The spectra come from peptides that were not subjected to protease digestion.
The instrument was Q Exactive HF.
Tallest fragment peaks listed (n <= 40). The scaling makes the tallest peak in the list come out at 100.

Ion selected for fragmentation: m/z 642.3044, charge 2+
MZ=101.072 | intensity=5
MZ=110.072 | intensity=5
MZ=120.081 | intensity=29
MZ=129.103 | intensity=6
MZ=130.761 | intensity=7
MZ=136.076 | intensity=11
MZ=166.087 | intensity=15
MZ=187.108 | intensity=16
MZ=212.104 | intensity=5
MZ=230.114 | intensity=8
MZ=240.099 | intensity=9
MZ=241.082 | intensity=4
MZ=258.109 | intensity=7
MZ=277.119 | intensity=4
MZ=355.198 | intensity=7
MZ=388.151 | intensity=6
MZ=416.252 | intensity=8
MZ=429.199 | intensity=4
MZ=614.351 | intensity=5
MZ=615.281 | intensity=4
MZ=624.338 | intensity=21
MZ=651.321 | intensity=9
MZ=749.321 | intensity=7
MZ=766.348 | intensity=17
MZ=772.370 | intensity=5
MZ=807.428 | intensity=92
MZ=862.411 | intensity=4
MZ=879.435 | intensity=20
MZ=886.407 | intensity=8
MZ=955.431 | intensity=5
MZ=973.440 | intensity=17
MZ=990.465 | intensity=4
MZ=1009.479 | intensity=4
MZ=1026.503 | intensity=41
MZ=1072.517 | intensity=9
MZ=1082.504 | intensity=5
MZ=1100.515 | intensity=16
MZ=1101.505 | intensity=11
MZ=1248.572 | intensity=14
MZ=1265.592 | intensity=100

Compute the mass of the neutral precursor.
With 1.00728 as the proton mass, (m/z − 1.00728) × 2 = 1282.594 Da.

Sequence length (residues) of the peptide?
The peptide has 10 residues.

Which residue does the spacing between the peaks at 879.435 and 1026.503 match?
Observed difference: 147.068. Matching residue: phenylalanine (F). Residue mass: 147.068.

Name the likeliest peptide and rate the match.
QEFLDRNSQF 99%

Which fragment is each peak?
a1 101.072 | imm(F) 120.081 | y1 166.087 | a2 230.114 | b2-H2O 240.099 | b2-NH3 241.082 | b2 258.109 | y2-NH3 277.119 | b3-NH3 388.151 | b5-H2O 615.281 | y5 651.321 | y6-NH3 749.321 | y6 766.348 | b6-NH3 772.370 | y7-NH3 862.411 | y7 879.435 | b7-NH3 886.407 | b8-NH3 973.440 | b8 990.465 | y8-NH3 1009.479 | y8 1026.503 | b9-H2O 1100.515 | b9-NH3 1101.505